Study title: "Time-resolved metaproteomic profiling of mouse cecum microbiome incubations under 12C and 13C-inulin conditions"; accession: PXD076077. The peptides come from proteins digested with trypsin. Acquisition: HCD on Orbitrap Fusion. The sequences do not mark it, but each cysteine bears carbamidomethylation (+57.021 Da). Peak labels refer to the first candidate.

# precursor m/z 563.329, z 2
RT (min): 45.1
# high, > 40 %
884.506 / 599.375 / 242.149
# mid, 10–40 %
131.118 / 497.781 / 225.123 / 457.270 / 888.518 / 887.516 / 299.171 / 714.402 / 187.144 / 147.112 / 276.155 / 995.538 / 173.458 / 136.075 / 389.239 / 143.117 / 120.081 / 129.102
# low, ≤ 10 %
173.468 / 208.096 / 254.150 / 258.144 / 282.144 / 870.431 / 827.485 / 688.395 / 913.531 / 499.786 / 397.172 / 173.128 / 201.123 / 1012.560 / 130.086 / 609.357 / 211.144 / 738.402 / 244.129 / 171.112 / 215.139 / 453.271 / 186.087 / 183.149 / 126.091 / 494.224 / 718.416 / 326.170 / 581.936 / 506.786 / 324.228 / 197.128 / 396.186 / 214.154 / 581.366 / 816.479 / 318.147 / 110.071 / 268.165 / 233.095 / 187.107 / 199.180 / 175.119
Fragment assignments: 129.102 is y1-18, 130.086 is y1-17, 143.117 is internal GI-28, 147.112 is y1, 171.112 is internal GI, 183.149 is internal PL-28, 186.087 is internal QG, 211.144 is internal PL, 214.154 is a2, 225.123 is b2-17, 242.149 is b2, 258.144 is y2-18, 276.155 is y2, 282.144 is b3-17, 299.171 is b3, 324.228 is internal PLL, 326.170 is internal IDP, 389.239 is y3, 453.271 is internal PLLE, 497.781 is y9-18^2+, 506.786 is y9^2+, 581.366 is y5-18, 599.375 is y5, 714.402 is y6, 827.485 is y7, 884.506 is y8, 995.538 is y9-17, 1012.560 is y9
Possible peptides: {"IQGIDPLLEK": 0.99}
PTMs: none
Molecular formula: C51H88N12O16
Share of listed intensity explained: 63%
Backbone bonds with an ion: 8 of 9
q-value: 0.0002
Measured neutral mass: 1124.643 Da